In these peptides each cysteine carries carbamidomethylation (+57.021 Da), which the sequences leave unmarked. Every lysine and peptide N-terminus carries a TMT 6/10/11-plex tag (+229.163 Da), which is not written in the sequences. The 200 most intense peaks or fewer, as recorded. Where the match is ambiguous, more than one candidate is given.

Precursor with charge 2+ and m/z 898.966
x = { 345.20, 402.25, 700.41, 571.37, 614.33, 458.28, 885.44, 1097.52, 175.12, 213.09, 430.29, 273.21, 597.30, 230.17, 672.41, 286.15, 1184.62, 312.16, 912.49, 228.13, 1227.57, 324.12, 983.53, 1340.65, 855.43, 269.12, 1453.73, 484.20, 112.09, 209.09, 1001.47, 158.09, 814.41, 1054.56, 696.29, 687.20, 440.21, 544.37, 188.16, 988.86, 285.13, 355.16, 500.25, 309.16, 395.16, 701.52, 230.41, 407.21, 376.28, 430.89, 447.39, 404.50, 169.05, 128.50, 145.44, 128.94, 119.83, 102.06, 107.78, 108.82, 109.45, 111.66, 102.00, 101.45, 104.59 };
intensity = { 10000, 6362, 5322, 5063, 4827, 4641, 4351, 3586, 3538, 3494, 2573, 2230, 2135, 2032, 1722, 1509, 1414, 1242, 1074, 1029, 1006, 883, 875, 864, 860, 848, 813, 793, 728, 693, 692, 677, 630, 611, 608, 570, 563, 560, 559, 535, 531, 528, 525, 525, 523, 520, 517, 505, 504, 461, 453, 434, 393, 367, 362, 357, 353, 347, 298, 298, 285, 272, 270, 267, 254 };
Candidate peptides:
* DILEPDAAEPDVQR (near certain)
Modified residues: only the fixed ones
Elemental formula: C74[13C]4H126N19[15N]O28
Theoretical neutral mass: 1795.9155 Da
Backbone bonds with an ion: 10 of 13
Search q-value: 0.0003
Protein match: Gasdermin-D (GSDMD, P57764)
Protein's organism: Homo sapiens
Residues whose order the peaks leave open: P5-D6, P10-D11, V12-Q13
Explained peaks:
175.12	y1+
402.25	y3+
614.33	y5+
814.41	y7+
885.44	y8+
1097.52	y10+
345.20	b1+
458.28	b2+
571.37	b3+
700.41	b4+
912.49	b6+
983.53	b7+
1054.56	b8+
286.15	y2-NH3+
500.25	y4-NH3+
597.30	y5-NH3+
430.29	a2+
672.41	a4+
213.09	int PD
228.13	int VQ
312.16	int PDV
355.16	int PDAA
440.21	int PDVQ
484.20	int PDAAE
102.06	imm. E
112.09	imm. R-NH3
230.17	whole tag

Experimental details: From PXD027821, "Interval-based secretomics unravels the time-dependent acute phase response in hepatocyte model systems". The origin of the sample is Homo sapiens. Recorded for this sample: material: secretome (cell culture supernatant). Proteolysis was carried out with trypsin. Tandem mass spectra were obtained on Q Exactive.